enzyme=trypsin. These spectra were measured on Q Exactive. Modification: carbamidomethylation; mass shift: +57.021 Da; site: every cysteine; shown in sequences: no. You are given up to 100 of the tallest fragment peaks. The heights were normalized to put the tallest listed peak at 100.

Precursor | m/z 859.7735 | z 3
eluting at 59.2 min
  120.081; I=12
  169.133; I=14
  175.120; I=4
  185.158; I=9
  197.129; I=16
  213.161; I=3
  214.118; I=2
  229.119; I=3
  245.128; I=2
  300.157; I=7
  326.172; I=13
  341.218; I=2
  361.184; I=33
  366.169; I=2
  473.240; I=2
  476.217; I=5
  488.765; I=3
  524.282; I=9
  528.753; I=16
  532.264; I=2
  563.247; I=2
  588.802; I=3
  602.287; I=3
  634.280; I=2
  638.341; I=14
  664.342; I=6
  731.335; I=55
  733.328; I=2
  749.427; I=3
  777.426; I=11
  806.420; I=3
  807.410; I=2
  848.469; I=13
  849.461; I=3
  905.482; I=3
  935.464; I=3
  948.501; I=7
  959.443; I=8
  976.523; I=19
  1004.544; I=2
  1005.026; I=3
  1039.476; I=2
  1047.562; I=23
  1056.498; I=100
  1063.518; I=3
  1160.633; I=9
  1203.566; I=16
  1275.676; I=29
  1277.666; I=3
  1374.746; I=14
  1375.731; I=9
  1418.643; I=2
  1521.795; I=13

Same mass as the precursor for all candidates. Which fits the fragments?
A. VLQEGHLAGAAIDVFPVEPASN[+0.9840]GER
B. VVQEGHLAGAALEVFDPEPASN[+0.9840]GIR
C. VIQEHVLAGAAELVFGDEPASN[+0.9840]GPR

A, that is, VLQEGHLAGAAIDVFPVEPASN[+0.9840]GER.

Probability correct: 0.99
Fragment ions: y10 1056.498, y7 731.335, y3 361.184, b13 1275.676, b11 1047.562, b10 976.523, int. PV 197.129, y10 2+ 528.753, y11 1203.566, b14 1374.746, b13 2+ 638.341, int. PV-CO 169.133, b8 848.469, b15 1521.795, int. PVE 326.172, imm F 120.081, b7 777.426, b12 1160.633, b11 2+ 524.282, y9 959.443, int. AID 300.157, b6 664.342, y4 476.217, y1 175.120, int. ID 229.119, b2 213.161, b10 2+ 488.765, y11 2+ 602.287, b9 905.482, int. FPVE 473.240, y10-NH3 1039.476, int. FP 245.128, y6 634.280, y5 563.247, b3 341.218, y7 2+ 366.169